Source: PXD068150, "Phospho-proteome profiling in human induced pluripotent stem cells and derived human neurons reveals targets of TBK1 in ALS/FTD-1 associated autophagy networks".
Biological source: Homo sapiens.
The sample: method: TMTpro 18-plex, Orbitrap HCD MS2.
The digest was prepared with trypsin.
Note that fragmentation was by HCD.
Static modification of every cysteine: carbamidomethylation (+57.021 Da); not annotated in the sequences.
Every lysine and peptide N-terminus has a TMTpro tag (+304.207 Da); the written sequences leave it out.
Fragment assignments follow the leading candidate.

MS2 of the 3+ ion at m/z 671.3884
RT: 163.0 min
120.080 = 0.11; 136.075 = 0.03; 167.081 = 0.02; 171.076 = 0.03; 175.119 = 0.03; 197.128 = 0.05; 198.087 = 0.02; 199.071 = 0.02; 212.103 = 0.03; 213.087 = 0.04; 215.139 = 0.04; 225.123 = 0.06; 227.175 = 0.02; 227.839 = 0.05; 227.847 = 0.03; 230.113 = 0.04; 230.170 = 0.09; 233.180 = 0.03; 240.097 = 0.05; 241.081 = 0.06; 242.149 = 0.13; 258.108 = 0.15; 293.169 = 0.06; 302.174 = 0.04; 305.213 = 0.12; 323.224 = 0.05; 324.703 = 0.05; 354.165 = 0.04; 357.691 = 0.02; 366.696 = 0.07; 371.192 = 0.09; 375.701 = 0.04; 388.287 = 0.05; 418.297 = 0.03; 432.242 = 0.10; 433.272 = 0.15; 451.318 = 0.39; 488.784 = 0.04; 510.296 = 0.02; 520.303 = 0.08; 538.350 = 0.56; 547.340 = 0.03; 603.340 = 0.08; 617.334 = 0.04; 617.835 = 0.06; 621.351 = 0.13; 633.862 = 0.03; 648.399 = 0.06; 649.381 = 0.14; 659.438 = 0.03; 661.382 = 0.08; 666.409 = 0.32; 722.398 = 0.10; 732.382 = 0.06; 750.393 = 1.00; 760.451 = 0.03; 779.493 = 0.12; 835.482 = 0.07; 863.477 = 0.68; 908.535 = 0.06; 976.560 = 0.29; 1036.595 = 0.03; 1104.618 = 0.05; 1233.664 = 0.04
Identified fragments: y1 451.318, y2 538.350, y3 666.409, y4 779.493, y5 908.535, y6 1036.595, b1 433.272, b2 520.303, b3 621.351, b4 750.393, b5 863.477, b6 976.560, b7 1104.618, b8 1233.664, y3-18 648.399, y3-17 649.381, y3-18^2 324.703, b3-18 603.340, b4-18 732.382, a4 722.398, a5 835.482, internal IL 227.175, internal QE-28 230.113, internal QE-18 240.097, internal LQ 242.149, internal QE 258.108, internal LQE 371.192, tag ion 305.213
ID: QSTEILQELQSK, confident, 99%
Chemical formula: C75[13C]14H152N18[15N]4O29
Calculated monoisotopic mass: 2011.1447 Da
Intensity explained: 76%
Backbone bonds with an ion: 11 of 11
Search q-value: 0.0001
Source protein: Endophilin-A3 (SH3GL3, Q99963)
Position in protein: 228-239
Protein's organism: Homo sapiens
Measured neutral mass: 2011.143 Da
Residues whose order the peaks leave open: none